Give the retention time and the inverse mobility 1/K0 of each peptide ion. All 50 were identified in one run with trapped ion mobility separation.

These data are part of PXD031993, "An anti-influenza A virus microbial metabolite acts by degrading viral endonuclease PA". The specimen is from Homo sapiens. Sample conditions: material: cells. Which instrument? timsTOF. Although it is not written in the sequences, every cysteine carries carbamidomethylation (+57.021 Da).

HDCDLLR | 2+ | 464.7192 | 13.5 min | 0.840
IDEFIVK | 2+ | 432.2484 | 37.3 min | 0.802
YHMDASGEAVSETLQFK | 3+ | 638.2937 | 45.1 min | 0.871
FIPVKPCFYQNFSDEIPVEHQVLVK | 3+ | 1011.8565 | 68.4 min | 1.065
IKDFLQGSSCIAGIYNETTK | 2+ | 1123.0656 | 56.0 min | 1.272
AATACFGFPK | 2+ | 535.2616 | 38.8 min | 0.863
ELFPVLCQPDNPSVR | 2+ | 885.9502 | 62.4 min | 1.100
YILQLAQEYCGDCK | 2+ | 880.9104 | 54.2 min | 1.115
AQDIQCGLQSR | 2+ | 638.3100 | 15.5 min | 0.942
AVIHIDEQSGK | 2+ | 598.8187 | 15.1 min | 0.935
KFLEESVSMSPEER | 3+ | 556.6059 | 32.8 min | 0.837
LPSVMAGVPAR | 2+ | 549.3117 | 41.1 min | 0.909
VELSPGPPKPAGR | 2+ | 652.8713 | 17.9 min | 0.957
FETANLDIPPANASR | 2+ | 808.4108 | 45.7 min | 1.052
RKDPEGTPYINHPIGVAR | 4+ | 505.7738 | 20.5 min | 0.857
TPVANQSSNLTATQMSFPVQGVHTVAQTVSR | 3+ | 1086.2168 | 58.4 min | 1.141
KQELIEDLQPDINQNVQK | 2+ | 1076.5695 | 43.2 min | 1.226
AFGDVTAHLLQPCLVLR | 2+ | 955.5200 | 74.0 min | 1.237
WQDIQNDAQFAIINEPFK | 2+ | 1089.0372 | 73.7 min | 1.250
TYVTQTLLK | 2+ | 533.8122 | 38.0 min | 0.882
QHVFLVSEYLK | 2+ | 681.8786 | 51.6 min | 1.037
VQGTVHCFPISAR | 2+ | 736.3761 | 27.9 min | 1.007
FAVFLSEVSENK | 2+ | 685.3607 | 58.1 min | 0.994
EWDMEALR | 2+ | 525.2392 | 46.5 min | 0.897
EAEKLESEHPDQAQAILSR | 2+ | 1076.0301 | 25.7 min | 1.217
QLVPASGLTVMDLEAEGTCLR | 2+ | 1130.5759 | 76.2 min | 1.268
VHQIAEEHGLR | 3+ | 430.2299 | 8.3 min | 0.780
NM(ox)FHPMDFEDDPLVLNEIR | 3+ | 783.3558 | 72.0 min | 0.918
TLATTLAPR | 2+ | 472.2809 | 27.3 min | 0.839
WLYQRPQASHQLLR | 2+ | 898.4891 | 30.2 min | 1.147
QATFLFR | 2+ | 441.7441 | 44.9 min | 0.781
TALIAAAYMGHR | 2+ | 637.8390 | 37.4 min | 1.009
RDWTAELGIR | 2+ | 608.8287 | 44.1 min | 0.940
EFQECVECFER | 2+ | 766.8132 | 39.3 min | 1.009
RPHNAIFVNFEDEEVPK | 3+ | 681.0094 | 42.9 min | 0.899
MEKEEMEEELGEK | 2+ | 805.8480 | 20.3 min | 1.051
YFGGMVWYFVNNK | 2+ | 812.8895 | 80.8 min | 1.073
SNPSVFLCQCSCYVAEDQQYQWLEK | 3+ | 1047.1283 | 70.4 min | 1.064
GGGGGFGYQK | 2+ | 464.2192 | 11.7 min | 0.808
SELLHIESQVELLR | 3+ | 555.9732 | 60.3 min | 0.830
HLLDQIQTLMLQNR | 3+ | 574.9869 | 71.0 min | 0.874
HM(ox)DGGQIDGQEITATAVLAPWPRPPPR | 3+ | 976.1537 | 59.2 min | 1.188
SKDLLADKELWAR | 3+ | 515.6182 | 37.8 min | 0.829
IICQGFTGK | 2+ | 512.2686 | 20.7 min | 0.850
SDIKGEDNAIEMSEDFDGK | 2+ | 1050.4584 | 39.6 min | 1.174
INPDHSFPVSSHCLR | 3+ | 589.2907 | 24.6 min | 0.886
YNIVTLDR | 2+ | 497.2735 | 37.2 min | 0.847
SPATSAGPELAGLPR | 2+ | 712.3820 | 40.6 min | 1.000
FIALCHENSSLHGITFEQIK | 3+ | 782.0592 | 51.7 min | 0.969
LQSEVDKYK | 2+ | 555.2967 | 9.6 min | 0.926